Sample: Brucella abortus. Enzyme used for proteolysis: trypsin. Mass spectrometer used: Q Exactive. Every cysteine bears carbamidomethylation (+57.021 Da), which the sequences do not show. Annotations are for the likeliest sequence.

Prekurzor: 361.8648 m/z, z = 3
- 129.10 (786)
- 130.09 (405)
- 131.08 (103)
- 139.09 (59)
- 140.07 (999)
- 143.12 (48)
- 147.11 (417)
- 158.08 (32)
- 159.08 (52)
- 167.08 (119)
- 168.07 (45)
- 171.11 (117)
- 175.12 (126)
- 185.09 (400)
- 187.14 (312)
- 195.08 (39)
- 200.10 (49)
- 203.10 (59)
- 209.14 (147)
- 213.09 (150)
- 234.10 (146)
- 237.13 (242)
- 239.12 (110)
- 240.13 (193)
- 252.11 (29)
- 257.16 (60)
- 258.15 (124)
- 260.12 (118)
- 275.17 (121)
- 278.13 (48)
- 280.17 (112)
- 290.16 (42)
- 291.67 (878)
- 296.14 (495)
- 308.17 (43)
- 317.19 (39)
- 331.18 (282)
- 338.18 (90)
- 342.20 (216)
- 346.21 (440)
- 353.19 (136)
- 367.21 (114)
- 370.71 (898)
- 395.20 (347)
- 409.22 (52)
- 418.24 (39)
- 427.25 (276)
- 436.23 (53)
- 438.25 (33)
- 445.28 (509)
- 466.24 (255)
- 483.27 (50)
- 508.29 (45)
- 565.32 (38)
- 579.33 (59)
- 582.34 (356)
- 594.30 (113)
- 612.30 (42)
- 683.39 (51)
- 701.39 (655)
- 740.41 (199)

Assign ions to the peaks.
147.11 [y1 +K] | 275.17 [y2 +Q] | 346.21 [y3 +A] | 445.28 [y4 +V] | 582.34 [y5 +H] | 291.67 [y5++] | 683.39 [y6 +T] | 342.20 [y6++] | 740.41 [y7 +G] | 370.71 [y7++] | 427.25 [y8++ +L] | 129.10 [y1-H2O] | 130.09 [y1-NH3] | 257.16 [y2-H2O] | 258.15 [y2-NH3] | 418.24 [y8-H2O++] | 213.09 [b2-H2O] | 203.10 [a2] | 131.08 [GT-CO internal] | 143.12 [LG-CO internal] | 159.08 [GT internal] | 171.11 [LG internal] | 200.10 [AQ internal] | 209.14 [HV-CO internal] | 237.13 [HV internal] | 239.12 [TH internal] | 278.13 [GTH-H2O internal] | 296.14 [GTH internal] | 308.17 [HVA internal] | 338.18 [THV internal] | 395.20 [GTHV internal] | 409.22 [LGTH internal] | 436.23 [HVAQ internal]

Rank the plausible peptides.
ETLGTHVAQK
Conf.: 0.99
Could also be: none